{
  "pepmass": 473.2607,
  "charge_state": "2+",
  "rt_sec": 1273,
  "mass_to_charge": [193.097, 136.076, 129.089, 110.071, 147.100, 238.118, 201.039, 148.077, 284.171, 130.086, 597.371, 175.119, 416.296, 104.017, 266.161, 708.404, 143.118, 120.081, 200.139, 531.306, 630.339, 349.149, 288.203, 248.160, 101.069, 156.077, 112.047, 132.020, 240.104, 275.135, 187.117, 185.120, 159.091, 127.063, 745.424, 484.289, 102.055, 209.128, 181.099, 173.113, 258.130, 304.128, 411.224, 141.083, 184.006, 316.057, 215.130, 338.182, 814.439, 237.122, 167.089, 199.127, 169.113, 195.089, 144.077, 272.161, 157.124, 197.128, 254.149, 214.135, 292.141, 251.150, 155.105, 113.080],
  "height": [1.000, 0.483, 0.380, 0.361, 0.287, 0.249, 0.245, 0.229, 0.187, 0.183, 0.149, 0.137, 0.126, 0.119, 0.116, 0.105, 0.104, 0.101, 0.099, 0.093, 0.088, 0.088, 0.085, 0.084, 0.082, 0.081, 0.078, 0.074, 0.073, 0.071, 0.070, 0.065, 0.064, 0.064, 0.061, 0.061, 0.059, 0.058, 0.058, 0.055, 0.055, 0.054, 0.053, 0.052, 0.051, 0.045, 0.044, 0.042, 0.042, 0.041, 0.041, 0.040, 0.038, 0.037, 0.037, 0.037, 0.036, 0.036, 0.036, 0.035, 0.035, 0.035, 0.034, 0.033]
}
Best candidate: [Carbamidomethyl]-YQLSIHK
Reliability: very weak
Explained peaks: {"284.171": "y2", "484.289": "y4", "597.371": "y5", "349.149": "b2", "130.086": "y1-NH3", "266.161": "y2-H2O", "708.404": "y6-NH3", "193.097": "a1", "338.182": "internal SIH", "110.071": "Imm-H", "136.076": "Imm-Y"}

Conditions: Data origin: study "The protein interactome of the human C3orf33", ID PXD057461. Organism: Homo sapiens. Digestion was done with trypsin. Mass spectrometer used: Q Exactive.